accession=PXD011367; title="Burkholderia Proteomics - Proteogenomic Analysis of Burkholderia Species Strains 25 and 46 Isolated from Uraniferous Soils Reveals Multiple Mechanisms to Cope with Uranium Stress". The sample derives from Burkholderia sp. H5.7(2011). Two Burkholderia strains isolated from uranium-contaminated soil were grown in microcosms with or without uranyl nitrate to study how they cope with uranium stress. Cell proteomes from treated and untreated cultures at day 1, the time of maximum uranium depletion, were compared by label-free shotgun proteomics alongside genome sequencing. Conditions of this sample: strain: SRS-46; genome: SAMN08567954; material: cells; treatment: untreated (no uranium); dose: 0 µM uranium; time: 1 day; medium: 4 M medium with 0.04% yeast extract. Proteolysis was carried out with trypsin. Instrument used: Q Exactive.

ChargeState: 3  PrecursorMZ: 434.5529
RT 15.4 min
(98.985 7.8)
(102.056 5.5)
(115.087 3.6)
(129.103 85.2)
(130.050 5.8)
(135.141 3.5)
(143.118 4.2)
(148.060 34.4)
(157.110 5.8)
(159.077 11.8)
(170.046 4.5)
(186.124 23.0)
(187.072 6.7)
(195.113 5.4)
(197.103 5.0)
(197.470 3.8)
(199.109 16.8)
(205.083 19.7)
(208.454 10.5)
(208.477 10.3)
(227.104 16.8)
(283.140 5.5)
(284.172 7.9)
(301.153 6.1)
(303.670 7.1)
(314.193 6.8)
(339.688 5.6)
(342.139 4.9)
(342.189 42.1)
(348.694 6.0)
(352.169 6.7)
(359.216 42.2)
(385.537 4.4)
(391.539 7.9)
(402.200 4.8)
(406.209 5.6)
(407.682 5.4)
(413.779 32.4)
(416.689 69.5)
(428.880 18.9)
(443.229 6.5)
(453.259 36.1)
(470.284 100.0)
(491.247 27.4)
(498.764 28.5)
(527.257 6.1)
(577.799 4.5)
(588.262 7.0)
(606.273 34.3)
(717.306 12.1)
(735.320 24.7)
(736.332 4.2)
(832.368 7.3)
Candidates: {"RGAGKPEDGKTGE": 0.99}
Molecular formula: C52H88N18O21
Calculated mass: 1300.6371 Da
Error: -0.2 ppm
Neutral mass: 1300.637 Da
Peak labels: 148.060 [y1], 205.083 [y2], 491.247 [y5], 606.273 [y6], 735.320 [y7], 832.368 [y8], 416.689 [y8²⁺], 342.189 [b4], 470.284 [b5], 284.172 [b6²⁺], 348.694 [b7²⁺], 406.209 [b8²⁺], 498.764 [b10²⁺], 577.799 [b12²⁺], 130.050 [y1-H2O], 187.072 [y2-H2O], 588.262 [y6-H2O], 717.306 [y7-H2O], 407.682 [y8-H2O²⁺], 197.103 [b2-NH3], 453.259 [b5-NH3], 339.688 [b7-H2O²⁺], 314.193 [a4], 428.880 [parent-NH3³⁺], 159.077 [TG internal], 186.124 [GK internal], 199.109 [PE-CO internal], 227.104 [PE internal], 301.153 [DGK internal], 402.200 [DGKT internal], 102.056 [E immonium]